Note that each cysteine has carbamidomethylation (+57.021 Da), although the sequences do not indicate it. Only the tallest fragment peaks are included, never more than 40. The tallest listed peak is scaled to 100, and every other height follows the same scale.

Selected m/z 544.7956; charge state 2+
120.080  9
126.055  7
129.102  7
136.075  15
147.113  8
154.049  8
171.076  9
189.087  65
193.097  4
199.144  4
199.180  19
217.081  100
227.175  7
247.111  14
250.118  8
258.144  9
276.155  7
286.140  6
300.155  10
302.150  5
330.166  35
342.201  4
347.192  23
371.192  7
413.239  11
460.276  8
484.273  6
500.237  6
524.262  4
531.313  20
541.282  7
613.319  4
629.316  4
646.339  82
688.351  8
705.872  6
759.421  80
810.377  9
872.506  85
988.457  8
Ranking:
- SELIDAIAEK (confident, 99%)
Calculated monoisotopic mass: 1087.5761 Da
Share of listed intensity explained: 80%
Bond coverage: 8 of 9
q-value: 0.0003
Order not shown by the fragments: S1-E2
Peak labels:
y1: 147.113
y2: 276.155
y3: 347.192
y4: 460.276
y5: 531.313
y6: 646.339
y7: 759.421
y8: 872.506
b2: 217.081
b3: 330.166
b6: 629.316
y1-H2O: 129.102
y2-H2O: 258.144
a2: 189.087
internal LI-CO: 199.180
internal LI: 227.175
internal IDA: 300.155
internal LID: 342.201
internal DAIA: 371.192
internal LIDA: 413.239
Probably mixed in: LGDVYVNDAFGTAHR (3+, m/z 545.60): b3 286.140, y5 541.282, y6 688.351, y9 988.457

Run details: The sample was digested using trypsin. Mass spectrometer LTQ Orbitrap, fragmentation HCD.